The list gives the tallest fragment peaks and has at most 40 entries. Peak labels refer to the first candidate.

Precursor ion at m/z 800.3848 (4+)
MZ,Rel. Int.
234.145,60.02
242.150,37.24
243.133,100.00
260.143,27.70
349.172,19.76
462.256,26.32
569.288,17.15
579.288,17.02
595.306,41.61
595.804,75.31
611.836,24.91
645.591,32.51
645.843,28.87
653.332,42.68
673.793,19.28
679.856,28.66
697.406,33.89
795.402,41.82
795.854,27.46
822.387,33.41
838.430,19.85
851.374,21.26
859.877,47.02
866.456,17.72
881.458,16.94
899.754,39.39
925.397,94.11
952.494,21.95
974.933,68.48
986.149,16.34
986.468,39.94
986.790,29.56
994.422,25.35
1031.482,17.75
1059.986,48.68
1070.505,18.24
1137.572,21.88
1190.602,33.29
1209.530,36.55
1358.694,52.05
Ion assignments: y2 = 234.145 | y3 = 349.172 | y4 = 462.256 | y8 = 822.387 | y10 = 994.422 | y12 = 1209.530 | y13(2+) = 673.793 | y17(2+) = 859.877 | y18(2+) = 925.397 | y19(2+) = 974.933 | y20(2+) = 1031.482 | y21(2+) = 1059.986 | y27(3+) = 899.754 | b2 = 243.133 | b8 = 881.458 | b9 = 952.494 | b11 = 1137.572 | b11(2+) = 569.288 | internal MK = 260.143 | internal PGPQAQ = 579.288
Peptide: LEMKPGPQAQGLVMEAATHSQGDGSTDLDSK [99%]
Modified residues: none; Calculated mass: 3197.4969 Da; Mass error: +4.1 ppm; Explained intensity: 53%; Measured neutral mass: 3197.510 Da; Order taken from the database: L1-E2, M3-K4, P5-Q8, E15-T18, S20-Q21, G22-D23, G24-D27, S30-K31

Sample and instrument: Species listed for the study: Homo sapiens and Mus musculus. Cleaved with trypsin. Mass spectrometer used: Q Exactive.